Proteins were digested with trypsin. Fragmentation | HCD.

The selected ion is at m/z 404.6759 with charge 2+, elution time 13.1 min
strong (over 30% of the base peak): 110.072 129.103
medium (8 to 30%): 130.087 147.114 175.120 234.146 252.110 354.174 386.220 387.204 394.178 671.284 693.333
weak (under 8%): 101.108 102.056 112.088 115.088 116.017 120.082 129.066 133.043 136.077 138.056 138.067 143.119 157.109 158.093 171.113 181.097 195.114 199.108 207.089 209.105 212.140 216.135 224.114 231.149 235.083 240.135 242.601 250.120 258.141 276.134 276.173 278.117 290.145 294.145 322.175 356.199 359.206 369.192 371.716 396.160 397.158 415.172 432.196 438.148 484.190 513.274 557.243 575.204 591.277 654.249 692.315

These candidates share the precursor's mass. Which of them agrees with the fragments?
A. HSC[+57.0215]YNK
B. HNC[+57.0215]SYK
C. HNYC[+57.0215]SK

Answer: C
Matched fragment ions of the b and y series: 2 for A, 4 for B and 8 for C.

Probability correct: 98%
Matched peaks: 101.108: immonium K; 110.072: immonium H; 129.103: y1-H2O; 130.087: y1-NH3; 133.043: immonium C(cam); 136.077: immonium Y; 147.114: y1; 216.135: y2-H2O; 224.114: a2; 234.146: y2; 235.083: b2-NH3; 250.120: NY-CO internal; 252.110: b2; 278.117: NY internal; 394.178: y3; 396.160: parent-NH3^2; 415.172: b3; 438.148: NYC[+57.0215] internal; 557.243: y4; 575.204: b4; 671.284: y5